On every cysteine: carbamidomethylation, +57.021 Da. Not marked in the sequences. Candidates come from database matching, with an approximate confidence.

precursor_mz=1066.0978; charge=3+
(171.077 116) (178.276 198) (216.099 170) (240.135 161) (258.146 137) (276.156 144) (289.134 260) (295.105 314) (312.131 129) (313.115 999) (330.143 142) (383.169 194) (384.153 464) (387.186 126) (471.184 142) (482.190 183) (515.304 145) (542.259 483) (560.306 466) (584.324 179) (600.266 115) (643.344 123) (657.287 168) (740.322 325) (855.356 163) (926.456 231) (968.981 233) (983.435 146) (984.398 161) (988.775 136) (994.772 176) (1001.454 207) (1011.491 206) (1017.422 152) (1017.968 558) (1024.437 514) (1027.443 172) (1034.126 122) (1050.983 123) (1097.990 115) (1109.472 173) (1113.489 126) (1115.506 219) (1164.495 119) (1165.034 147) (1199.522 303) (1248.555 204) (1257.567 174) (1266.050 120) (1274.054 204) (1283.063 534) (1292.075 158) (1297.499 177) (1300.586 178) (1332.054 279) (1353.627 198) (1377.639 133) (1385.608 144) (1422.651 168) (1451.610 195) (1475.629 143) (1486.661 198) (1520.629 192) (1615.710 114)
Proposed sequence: QSNASS(+79.97)DVEVEEKETSVSKEDT(+79.97)DHEEK
Assignment confidence: fair
Next best: QSNAS(+79.97)SDVEVEEKETSVSKEDT(+79.97)DHEEK (speculative)
Localization is not certain.
Observed mass: 3195.272 Da
Labelled peaks for the leading candidate: {"276.16": "y2", "542.26": "y4", "657.29": "y5", "1297.50": "y10", "1164.50": "y19^2+", "216.10": "b2", "330.14": "b3", "258.15": "y2-H2O", "387.19": "y3-H2O", "740.32": "y6-H3PO4", "855.36": "y7-H3PO4", "984.40": "y8-H3PO4", "1199.52": "y10-H3PO4", "600.27": "y10-H3PO4^2+", "1486.66": "y13-H3PO4", "1001.45": "y17-H3PO4^2+", "1050.98": "y18-H3PO4^2+", "1115.51": "y19-H3PO4^2+", "1165.03": "y20-H3PO4^2+", "312.13": "b3-H2O", "313.12": "b3-NH3", "383.17": "b4-H2O", "384.15": "b4-NH3", "471.18": "b5-NH3", "1615.71": "b15-H3PO4", "1113.49": "b20-H2O^2+"}

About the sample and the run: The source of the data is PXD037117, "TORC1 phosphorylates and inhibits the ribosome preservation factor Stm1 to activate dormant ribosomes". Species listed for the study: Saccharomyces cerevisiae and Homo sapiens. Sample conditions: extract: phosphopeptides (Fe(III)-IMAC enrichment). MS/MS acquired on Orbitrap Fusion Lumos.